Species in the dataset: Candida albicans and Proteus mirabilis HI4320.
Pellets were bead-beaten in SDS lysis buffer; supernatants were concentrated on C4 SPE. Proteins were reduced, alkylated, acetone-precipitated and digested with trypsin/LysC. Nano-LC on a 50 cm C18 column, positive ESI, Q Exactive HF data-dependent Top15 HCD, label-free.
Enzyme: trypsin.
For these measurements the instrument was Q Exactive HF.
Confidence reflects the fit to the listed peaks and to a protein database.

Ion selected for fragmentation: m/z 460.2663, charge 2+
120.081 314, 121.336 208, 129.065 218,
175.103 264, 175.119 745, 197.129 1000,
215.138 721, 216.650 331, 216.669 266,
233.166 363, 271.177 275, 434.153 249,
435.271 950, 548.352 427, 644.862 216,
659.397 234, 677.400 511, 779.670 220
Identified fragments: {"Imm-F": 120.081, "y1": 175.119, "a2": 215.138, "y2-NH3": 271.177, "y3": 435.271, "y4": 548.352, "y5-H2O": 659.397, "y5": 677.400}
Leading candidate: ELEIFLR, possible, 50% or ELEIFIR, possible, 50%